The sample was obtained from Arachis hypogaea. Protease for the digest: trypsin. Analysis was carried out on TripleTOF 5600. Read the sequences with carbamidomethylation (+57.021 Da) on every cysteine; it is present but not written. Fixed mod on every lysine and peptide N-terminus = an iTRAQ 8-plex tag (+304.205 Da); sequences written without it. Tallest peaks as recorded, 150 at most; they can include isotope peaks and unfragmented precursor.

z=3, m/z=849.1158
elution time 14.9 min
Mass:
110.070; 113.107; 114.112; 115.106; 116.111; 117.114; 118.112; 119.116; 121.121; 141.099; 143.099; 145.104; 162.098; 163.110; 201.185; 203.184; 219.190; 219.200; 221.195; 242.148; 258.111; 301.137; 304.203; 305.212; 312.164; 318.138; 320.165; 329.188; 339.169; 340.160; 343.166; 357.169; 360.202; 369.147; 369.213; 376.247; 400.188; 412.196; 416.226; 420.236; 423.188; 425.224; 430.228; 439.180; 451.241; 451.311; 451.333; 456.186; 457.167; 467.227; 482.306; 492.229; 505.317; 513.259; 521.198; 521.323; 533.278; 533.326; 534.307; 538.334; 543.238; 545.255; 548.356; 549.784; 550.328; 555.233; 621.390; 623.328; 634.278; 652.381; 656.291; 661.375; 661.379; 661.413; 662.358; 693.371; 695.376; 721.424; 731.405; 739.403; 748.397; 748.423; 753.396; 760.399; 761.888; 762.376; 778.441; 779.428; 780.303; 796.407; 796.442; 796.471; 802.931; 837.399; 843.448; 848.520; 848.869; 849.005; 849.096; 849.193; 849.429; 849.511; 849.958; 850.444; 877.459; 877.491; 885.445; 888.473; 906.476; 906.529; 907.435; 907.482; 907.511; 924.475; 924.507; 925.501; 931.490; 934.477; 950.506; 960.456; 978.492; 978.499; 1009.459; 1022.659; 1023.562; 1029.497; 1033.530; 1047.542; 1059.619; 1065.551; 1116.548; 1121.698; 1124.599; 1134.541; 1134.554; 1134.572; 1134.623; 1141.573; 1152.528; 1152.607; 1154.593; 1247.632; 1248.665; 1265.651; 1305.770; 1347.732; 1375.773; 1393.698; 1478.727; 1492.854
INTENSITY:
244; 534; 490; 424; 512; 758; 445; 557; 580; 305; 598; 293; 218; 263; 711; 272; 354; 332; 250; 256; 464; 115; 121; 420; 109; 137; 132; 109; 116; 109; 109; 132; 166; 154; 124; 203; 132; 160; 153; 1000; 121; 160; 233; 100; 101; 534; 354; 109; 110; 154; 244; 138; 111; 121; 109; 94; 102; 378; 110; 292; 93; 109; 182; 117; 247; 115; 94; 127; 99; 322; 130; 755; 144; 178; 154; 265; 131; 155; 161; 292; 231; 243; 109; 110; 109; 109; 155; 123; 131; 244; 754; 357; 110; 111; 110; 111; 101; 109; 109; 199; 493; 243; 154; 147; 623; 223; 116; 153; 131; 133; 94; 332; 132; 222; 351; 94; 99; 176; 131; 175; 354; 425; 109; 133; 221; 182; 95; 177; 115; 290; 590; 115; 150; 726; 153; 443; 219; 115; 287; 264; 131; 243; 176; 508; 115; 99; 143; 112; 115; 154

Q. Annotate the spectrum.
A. 420.236 is b1+; 117.114 is tag reporter; 796.442 is y5+; 877.459 is b5+; 121.121 is tag reporter; 119.116 is tag reporter; 451.311 is y1+; 113.107 is tag reporter; 116.111 is tag reporter; 1265.651 is b9+; 114.112 is tag reporter; 118.112 is tag reporter; 978.499 is b6+; 115.106 is tag reporter; 305.212 is cleaved tag; 533.326 is b2+; 924.507 is y6+; 907.482 is y6-NH3+; 652.381 is y3+; 1065.551 is b7+; 1152.607 is y8+; 748.423 is b4+; 1247.632 is b9-H2O+; 1023.562 is y7+; 1134.623 is y8-H2O+; 1047.542 is b7-H2O+; 934.477 is y15-NH3++; 778.441 is y5-H2O+; 721.424 is y4-H2O+; 1134.554 is b8-H2O+; 661.379 is b3+; 1375.773 is y10-H2O+; 906.476 is y6-H2O+; 950.506 is a6+; 779.428 is y5-NH3+; 1393.698 is b10+; 505.317 is a2+; 843.448 is p-NH3+++; 521.323 is y2-NH3+

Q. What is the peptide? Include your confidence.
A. DLQSETSSIQEVQGSNSK
Probability: 0.99

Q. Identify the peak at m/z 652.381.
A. m/z 652.381 is assigned as y3+, that is, the last 3 residues (NSK), charge 1+.

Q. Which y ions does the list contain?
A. y1, y3, y5, y6, y7 and y8.

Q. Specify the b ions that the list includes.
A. b1, b2, b3, b4, b5, b6, b7, b9 and b10.

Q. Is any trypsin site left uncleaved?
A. There are none.